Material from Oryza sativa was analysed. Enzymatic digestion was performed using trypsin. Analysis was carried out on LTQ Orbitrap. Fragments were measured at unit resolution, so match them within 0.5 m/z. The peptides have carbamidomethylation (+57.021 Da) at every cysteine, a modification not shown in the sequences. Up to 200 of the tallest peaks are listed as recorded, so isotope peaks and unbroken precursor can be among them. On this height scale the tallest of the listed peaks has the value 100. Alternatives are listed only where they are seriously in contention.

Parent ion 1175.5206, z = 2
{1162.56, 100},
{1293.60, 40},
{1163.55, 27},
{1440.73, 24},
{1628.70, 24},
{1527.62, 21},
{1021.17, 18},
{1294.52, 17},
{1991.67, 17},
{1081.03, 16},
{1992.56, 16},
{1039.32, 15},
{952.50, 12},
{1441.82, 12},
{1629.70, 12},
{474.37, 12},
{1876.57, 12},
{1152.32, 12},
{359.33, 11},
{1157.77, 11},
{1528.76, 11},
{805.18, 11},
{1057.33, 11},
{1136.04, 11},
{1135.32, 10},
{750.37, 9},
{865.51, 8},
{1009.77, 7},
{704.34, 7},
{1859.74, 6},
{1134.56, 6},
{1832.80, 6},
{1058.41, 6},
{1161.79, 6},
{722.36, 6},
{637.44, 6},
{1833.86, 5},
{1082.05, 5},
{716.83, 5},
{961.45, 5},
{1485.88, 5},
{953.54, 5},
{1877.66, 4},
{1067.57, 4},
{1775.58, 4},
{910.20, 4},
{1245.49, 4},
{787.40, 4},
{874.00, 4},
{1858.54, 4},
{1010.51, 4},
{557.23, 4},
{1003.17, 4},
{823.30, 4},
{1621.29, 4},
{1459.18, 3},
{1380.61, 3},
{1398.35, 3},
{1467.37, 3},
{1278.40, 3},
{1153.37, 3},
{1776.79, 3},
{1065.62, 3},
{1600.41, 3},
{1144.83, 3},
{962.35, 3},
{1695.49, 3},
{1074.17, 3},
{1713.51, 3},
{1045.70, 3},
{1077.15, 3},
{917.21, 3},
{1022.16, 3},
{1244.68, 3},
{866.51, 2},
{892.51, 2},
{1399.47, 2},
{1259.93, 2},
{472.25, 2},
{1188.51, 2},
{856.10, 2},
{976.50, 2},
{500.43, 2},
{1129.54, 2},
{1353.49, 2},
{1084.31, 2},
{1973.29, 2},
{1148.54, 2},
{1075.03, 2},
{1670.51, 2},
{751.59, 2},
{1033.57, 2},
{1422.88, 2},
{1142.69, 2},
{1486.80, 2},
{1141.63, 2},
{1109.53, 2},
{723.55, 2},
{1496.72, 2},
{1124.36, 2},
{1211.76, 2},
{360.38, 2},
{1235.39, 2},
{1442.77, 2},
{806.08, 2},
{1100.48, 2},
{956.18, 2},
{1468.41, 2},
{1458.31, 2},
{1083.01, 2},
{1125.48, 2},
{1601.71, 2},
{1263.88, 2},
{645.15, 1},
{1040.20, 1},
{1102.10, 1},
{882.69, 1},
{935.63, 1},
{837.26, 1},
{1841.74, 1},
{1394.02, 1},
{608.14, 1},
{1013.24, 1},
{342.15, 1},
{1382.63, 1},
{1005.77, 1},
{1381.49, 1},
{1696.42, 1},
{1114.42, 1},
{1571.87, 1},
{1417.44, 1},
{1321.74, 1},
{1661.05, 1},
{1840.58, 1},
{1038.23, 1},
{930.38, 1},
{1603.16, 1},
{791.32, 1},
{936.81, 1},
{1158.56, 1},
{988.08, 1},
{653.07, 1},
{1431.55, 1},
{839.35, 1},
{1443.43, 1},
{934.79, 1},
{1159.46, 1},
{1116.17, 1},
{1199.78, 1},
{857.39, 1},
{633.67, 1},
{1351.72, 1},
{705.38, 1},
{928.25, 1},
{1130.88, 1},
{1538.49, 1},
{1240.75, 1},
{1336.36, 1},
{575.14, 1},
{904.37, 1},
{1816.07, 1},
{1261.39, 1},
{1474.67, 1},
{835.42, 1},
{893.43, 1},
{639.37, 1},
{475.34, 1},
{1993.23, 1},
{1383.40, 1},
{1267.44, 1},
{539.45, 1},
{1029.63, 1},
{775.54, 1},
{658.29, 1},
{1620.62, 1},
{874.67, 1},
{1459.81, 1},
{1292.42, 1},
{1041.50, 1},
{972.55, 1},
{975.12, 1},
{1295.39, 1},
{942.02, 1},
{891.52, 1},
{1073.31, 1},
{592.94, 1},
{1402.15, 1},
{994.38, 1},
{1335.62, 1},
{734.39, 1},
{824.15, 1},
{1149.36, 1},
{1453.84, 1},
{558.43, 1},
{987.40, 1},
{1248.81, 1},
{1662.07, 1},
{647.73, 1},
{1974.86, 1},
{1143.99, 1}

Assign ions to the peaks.
- y3 +PSR, 359.33
- y4 +D, 474.37
- y5 +Y, 637.44
- y6 +L, 750.37
- y7 +D, 865.51
- y8 +S, 952.50
- y9 +L, 1065.62
- y10 +P, 1162.56
- y11 +M, 1293.60
- y12 +F, 1440.73
- y13 +S, 1527.62
- y14 +T, 1628.70
- y16 +GF, 1832.80
- y18^2 +DW, 1067.57
- b6, 722.36
- b7 +T, 823.30
- b8 +S, 910.20
- b9 +F, 1057.33
- b10 +M, 1188.51
- b16, 1876.57
- b17 +D, 1991.67
- b5-H2O, 557.23
- b6-H2O, 704.34
- b7-H2O, 805.18
- b8-H2O, 892.51
- b9-H2O, 1039.32
- b12-H2O, 1380.61
- y3 isotope, 360.38
- y4 isotope, 475.34
- b5-H2O isotope, 558.43
- b6-H2O isotope, 705.38
- b6 isotope, 723.55
- b7-H2O isotope, 806.08
- b7 isotope, 824.15
- y7 isotope, 866.51
- b8-H2O isotope, 893.43
- y8 isotope, 953.54
- b9-H2O isotope, 1040.20
- b9 isotope, 1058.41
- y10 isotope, 1163.55
- y11 isotope, 1294.52
- b12-H2O isotope, 1381.49
- y12 isotope, 1441.82
- y13 isotope, 1528.76
- y14 isotope, 1629.70
- y16 isotope, 1833.86
- b16 isotope, 1877.66
- b17 isotope, 1992.56

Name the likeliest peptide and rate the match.
ESDWGFTSFMPLSDLYDPSR (very strong, 99%)

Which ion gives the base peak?
Identity of m/z 1162.56: y10 - the last 10 residues (PLSDLYDPSR), charge 1+.